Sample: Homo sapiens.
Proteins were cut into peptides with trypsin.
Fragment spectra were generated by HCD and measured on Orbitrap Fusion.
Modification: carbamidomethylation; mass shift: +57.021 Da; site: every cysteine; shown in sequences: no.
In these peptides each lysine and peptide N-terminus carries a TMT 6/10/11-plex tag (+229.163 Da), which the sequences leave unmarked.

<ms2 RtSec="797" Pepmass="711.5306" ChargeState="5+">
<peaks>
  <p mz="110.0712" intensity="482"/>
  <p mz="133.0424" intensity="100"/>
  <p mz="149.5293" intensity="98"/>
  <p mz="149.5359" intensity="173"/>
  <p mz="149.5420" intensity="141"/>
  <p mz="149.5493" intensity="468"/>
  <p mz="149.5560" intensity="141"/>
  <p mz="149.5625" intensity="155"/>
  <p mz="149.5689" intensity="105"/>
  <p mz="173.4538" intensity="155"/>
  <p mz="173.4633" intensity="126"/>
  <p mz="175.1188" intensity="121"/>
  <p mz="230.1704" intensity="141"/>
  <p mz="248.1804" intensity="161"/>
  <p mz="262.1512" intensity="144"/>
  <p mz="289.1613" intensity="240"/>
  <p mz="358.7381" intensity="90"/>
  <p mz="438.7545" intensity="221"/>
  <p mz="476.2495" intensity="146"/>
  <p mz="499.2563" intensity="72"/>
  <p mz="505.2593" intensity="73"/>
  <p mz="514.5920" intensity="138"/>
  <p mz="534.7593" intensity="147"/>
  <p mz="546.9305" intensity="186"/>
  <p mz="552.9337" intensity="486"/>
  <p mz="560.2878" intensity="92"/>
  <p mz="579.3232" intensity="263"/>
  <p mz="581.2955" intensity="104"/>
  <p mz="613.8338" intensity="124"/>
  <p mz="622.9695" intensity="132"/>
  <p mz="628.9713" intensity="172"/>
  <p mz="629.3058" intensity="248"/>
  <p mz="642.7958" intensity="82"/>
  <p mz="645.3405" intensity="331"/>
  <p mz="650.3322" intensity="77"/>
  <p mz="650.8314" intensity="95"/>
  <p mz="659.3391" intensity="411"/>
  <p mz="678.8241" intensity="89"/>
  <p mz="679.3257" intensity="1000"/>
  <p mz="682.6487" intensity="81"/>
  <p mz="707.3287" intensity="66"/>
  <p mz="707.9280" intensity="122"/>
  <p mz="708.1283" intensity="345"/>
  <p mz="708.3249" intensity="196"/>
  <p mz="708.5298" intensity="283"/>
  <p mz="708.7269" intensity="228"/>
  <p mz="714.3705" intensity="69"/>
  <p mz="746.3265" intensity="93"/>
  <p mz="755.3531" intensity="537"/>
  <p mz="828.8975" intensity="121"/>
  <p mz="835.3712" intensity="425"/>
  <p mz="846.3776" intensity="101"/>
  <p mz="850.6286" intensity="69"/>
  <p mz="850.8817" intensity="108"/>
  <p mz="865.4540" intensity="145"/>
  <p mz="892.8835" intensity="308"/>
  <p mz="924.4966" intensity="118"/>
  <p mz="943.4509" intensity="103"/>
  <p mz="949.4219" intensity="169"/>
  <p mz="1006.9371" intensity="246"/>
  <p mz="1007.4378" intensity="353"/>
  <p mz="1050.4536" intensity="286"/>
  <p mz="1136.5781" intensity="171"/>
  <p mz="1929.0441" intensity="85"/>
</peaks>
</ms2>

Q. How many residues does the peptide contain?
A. Peptide length = 23 residues.

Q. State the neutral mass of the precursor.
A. Taking the proton mass 1.00728 off the m/z and then multiplying by 5 gives 3552.617 Da.

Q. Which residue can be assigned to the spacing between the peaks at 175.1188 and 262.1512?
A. A residue mass of 87.0320, that of serine (S), matches the observed gap of 87.0324.

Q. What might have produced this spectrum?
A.
- KECPPSCHSDIDCPQTDKCCESR, 99%

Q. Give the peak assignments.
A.
H immonium	110.07
C(cam) immonium	133.04
y1	175.12
cleaved tag	230.17
y2	262.15
b2++	358.74
b3++	438.75
b9+++	514.59
y6++	534.76
b10+++	552.93
b6++	579.32
b12+++	628.97
b12+++ isotope	629.31
y8++	642.80
b7-H2O++	650.33
b7-NH3++	650.83
b7++	659.34
parent-H2O^5	707.93
parent-NH3^5	708.13
parent-NH3^5 isotope	708.32
parent-NH3^5 2nd isotope	708.53
parent-NH3^5 3rd isotope	708.73
y16+++	746.33
y10++	755.35
b10++	828.90
y11++	835.37
y12++	892.88
y13++	949.42
y14++	1006.94
y14++ isotope	1007.44
y15++	1050.45

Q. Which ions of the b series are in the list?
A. b2, b3, b6, b7, b9, b10 and b12.